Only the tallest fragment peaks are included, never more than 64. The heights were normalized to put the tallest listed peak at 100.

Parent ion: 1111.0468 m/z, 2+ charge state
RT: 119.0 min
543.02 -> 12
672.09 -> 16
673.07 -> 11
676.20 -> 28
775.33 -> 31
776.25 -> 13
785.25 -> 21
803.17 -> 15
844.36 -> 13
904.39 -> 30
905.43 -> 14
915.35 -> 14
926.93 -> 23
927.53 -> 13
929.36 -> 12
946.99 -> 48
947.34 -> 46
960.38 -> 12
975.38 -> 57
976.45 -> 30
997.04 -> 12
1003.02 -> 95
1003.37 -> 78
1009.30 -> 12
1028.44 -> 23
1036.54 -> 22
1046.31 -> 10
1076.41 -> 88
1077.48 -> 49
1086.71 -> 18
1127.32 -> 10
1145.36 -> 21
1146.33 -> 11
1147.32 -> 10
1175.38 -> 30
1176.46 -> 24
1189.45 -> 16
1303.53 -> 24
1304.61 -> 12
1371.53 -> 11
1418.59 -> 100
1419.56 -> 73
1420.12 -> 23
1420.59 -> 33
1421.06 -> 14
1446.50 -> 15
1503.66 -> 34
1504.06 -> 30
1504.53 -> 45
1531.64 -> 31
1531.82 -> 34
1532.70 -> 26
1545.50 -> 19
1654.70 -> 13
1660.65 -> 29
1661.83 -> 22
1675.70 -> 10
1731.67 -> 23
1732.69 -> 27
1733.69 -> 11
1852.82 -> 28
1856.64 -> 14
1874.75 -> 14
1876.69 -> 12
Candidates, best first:
1) SVDGMAEIDQVTAEVESILSK 0.99
Mods: none
Chemical formula: C93H157N23O37S
Monoisotopic mass: 2220.0831 Da
Mass error: -1.8 ppm
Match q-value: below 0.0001
Neutral mass: 2220.079 Da
Peak labels:
  676.20 y6
  775.33 y7
  904.39 y8
  975.38 y9
  1076.41 y10
  1175.38 y11
  1303.53 y12
  1418.59 y13
  1531.82 y14
  1660.65 y15
  1731.67 y16
  960.38 y18 2+
  803.17 b8
  1046.31 b10
  1145.36 b11
  1446.50 b14
  1545.50 b15
  1874.75 b18
  543.02 b6-H2O
  672.09 b7-H2O
  785.25 b8-H2O
  1127.32 b11-H2O
  1856.64 b18-H2O
  776.25 y7 iso1
  905.43 y8 iso1
  976.45 y9 iso1
  1077.48 y10 iso1
  1146.33 b11 iso1
  1176.46 y11 iso1
  1304.61 y12 iso1
  1419.56 y13 iso1
  1532.70 y14 iso1
  1661.83 y15 iso1
  1732.69 y16 iso1

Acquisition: Source species: Rhizobium cf. leguminosarum. Experimental condition: material: whole cell lysate; treatment: sulfoquinovose. Proteins were digested with trypsin. Acquisition details: instrument LTQ Orbitrap Elite, fragmentation CID. Low-resolution MS/MS; allow 0.5 m/z on fragment masses.